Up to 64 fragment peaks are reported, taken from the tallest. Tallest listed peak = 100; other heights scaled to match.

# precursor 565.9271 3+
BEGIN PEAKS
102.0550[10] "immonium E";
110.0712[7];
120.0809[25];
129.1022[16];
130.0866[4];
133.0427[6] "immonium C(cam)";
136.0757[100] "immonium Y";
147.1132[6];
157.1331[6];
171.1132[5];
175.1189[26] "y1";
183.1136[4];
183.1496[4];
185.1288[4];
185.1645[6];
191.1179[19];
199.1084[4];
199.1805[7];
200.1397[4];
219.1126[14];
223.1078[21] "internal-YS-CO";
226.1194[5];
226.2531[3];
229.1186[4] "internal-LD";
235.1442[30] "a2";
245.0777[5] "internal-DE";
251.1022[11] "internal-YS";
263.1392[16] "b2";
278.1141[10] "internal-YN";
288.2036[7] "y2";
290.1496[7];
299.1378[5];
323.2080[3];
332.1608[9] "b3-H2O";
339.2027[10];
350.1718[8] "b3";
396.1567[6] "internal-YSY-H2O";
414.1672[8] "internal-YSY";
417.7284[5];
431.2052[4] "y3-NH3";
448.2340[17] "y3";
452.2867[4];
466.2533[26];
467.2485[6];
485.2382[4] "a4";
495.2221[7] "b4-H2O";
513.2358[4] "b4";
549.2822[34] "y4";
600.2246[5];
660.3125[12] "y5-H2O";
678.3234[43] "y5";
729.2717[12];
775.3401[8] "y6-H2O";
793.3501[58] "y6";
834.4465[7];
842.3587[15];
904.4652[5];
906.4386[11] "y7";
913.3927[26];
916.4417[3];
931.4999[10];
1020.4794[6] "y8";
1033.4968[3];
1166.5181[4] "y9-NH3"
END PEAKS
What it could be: {"VYSYYNLDETC(cam)IR": "99%"}
Chemical formula: C75H110N18O25S; Calculated mass: 1694.7610 Da; Intensity explained: 62%; Bonds covered: 11 of 12; Taxon: Bos taurus; Neutral mass: 1694.759 Da; Residues whose order the peaks leave open: V1-Y2

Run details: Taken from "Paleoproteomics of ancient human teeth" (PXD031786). The sample was taken from Homo sapiens. Sample details: material: ancient tooth. Protease for the digest: trypsin. The instrument in this experiment was Orbitrap Exploris 480.